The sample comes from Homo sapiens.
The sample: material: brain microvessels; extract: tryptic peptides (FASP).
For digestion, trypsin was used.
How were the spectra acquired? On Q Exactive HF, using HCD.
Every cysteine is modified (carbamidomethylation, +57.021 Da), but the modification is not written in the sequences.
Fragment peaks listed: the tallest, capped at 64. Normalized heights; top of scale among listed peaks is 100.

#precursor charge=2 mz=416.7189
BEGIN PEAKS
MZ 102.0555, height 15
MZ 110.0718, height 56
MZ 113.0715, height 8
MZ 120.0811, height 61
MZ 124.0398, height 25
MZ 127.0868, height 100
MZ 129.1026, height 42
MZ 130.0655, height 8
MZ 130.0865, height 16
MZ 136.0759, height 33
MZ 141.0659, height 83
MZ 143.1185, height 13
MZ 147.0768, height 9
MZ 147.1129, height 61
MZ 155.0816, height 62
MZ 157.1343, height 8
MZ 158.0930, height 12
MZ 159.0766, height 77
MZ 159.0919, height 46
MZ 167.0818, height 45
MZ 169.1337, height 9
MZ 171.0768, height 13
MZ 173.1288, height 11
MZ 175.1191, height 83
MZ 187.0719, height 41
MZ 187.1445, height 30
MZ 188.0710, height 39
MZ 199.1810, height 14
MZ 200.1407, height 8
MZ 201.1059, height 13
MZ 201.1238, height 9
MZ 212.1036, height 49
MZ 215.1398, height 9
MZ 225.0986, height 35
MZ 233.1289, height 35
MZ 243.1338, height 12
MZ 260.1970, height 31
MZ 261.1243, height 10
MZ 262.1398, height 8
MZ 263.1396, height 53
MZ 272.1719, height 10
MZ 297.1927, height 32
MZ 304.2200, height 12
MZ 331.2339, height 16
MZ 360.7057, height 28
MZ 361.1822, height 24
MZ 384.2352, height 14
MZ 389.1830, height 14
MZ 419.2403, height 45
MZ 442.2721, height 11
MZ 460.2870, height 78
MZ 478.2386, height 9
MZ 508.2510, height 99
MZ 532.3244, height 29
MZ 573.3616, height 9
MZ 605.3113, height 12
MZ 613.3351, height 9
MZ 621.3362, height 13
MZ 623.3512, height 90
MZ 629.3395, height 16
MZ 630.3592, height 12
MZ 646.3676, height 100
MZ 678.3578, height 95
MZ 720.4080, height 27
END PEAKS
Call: GPGLFGER
Match confidence: 0.98
Elemental formula: C37H57N11O11
Theoretical neutral mass: 831.4239 Da
Precursor mass error: -0.8 ppm
Intensity explained: 29%
Organism: Homo sapiens
Measured neutral mass: 831.423 Da
Residues the ladder does not order: G1-P2, G6-E7
Peaks accounted for: a_2 at 127.09 | y_4 at 508.25 | y_6 at 678.36 | y_1 at 175.12 | b_2 at 155.08 | Imm-F at 120.08 | b_3 at 212.10 | y_3 at 361.18 | Imm-E at 102.06 | y_5 at 621.34 | y_1-17 at 158.09